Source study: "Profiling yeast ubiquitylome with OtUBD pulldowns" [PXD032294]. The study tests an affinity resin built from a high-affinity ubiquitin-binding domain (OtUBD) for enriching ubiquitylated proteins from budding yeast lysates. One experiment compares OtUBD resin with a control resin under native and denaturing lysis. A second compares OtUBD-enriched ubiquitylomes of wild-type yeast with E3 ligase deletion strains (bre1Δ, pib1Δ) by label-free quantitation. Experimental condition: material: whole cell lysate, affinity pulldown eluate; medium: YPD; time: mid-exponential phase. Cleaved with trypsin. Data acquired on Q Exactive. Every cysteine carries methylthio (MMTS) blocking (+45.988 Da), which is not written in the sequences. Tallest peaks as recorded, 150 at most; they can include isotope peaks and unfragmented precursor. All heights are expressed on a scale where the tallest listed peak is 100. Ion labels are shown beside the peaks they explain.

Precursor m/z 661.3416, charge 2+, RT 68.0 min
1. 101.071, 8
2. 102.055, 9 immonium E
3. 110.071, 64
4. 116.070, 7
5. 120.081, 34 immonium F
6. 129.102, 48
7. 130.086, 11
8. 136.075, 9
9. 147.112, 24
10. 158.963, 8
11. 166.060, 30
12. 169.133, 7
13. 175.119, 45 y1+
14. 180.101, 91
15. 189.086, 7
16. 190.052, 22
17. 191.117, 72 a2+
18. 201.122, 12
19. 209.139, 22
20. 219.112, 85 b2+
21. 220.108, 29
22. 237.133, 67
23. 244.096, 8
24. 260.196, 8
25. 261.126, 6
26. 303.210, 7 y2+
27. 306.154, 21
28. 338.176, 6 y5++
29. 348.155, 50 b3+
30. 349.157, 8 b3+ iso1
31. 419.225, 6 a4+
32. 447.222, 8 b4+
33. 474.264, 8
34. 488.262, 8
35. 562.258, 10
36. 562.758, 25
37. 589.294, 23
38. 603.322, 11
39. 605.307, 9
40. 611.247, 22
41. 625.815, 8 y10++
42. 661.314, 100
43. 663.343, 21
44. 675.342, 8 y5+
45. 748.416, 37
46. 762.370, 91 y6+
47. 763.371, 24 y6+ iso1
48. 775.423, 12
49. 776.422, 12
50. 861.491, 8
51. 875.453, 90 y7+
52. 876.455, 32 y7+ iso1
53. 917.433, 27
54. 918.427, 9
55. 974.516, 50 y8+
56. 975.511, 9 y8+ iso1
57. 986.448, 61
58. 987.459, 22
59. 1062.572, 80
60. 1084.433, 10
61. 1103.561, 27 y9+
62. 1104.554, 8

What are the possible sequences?
AFEVLSNEEKR (secure, 99%)

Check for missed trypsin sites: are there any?
1, located after K10.